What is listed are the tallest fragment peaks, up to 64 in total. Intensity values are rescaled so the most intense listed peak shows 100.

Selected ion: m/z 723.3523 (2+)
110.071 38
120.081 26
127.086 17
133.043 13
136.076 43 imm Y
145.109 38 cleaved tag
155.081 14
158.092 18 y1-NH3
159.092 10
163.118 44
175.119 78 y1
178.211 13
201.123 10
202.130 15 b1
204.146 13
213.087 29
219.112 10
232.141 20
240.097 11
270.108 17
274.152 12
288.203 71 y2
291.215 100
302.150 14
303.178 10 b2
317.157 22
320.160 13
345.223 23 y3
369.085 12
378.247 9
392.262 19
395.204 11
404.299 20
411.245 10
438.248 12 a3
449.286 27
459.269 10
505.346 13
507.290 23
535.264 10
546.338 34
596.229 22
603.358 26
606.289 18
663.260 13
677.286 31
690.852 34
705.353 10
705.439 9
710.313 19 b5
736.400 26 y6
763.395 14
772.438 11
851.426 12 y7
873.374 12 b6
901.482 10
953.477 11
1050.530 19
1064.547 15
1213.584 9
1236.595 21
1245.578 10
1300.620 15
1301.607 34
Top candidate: (itraq4)-GTYEDYVEGLR
How sure: 0.99
Not ruled out: none in contention
Elemental formula: C61[13C]3H96N15[15N]O22
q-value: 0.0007
Taxon: Mus musculus
Precursor neutral mass: 1444.690 Da

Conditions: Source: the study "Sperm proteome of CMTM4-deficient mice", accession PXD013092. Species of origin: Mus musculus. The enzyme used for digestion was trypsin. Instrument used: Q Exactive.